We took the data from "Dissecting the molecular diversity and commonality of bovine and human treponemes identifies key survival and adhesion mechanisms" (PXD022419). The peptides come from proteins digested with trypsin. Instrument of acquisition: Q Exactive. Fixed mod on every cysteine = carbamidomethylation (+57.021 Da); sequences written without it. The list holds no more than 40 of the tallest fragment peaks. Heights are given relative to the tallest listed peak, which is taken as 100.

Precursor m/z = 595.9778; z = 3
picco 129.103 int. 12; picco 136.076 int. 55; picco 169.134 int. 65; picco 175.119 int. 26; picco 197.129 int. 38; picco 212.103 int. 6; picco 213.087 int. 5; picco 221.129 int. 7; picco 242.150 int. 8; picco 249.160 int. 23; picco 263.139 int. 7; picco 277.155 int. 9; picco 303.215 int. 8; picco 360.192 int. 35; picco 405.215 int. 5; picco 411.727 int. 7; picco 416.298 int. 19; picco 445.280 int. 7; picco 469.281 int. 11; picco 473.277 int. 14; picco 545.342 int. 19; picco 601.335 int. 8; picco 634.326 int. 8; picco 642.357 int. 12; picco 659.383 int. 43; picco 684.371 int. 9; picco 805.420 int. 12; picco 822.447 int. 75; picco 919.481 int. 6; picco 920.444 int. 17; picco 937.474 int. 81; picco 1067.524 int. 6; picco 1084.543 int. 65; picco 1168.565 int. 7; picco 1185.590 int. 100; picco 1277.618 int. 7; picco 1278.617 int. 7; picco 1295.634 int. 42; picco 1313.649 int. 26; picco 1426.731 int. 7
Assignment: PVYLQTFDYNELKR (99%)
Chemical formula: C83H124N20O24
Theoretical neutral mass: 1784.9097 Da
Precursor error: +1.0 ppm
Share of listed intensity explained: 93%
Bond coverage: 12 of 13
Protein: glycerophosphodiester phosphodiesterase (glpQ, A0AAE6IW36)
Residues: 199-212
Measured neutral mass: 1784.912 Da
Peptide ends: one end was not made by the enzyme
Residues the ladder does not order: P1-V2
Peak annotations:
136.076 Y immonium
169.134 a2
175.119 y1
197.129 b2
242.150 internal-LQ
249.160 internal-YL-CO
263.139 internal-VY
277.155 internal-YL
303.215 y2
360.192 b3
405.215 internal-YLQ
411.727 y6^2
416.298 y3
445.280 a4
473.277 b4
545.342 y4
601.335 b5
642.357 y5-NH3
659.383 y5
684.371 b6-H2O
805.420 y6-NH3
822.447 y6
920.444 y7-NH3
937.474 y7
1067.524 y8-NH3
1084.543 y8
1168.565 y9-NH3
1185.590 y9
1295.634 y10-H2O
1313.649 y10
1426.731 y11